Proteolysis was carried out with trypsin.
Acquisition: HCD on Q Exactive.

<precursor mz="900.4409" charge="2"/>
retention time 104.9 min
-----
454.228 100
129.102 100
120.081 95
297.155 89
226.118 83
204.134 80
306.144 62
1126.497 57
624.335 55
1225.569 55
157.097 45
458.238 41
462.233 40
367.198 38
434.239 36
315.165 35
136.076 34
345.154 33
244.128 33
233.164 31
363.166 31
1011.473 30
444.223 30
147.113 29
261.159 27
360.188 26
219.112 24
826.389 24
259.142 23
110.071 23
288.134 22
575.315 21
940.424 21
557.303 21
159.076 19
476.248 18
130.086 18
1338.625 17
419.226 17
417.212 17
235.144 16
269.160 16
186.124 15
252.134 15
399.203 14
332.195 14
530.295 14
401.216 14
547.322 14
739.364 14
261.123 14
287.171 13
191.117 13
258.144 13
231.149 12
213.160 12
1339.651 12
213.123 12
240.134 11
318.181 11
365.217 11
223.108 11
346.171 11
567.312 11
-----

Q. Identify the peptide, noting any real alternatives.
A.
#1 GVSAFIVDANSDGISYGK	firm

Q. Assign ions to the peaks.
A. 120.081: F immonium, 129.102: a2, 130.086: y1-NH3, 136.076: Y immonium, 147.113: y1, 157.097: b2, 159.076: SA internal, 186.124: y2-H2O, 191.117: AF-CO internal, 204.134: y2, 213.160: IV internal, 219.112: AF internal, 226.118: b3-H2O, 233.164: FI-CO internal, 240.134: VSA-H2O internal, 244.128: b3, 258.144: VSA internal, 261.159: FI internal, 287.171: a4, 288.134: SAF-H2O internal, 297.155: b4-H2O, 306.144: SAF internal, 315.165: b4, 332.195: AFI internal, 367.198: y3, 419.226: SAFI internal, 434.239: a5, 444.223: b5-H2O, 454.228: y4, 462.233: b5, 547.322: a6, 557.303: b6-H2O, 567.312: y5, 575.315: b6, 624.335: y6, 739.364: y7, 826.389: y8, 1011.473: y10, 1126.497: y11, 1225.569: y12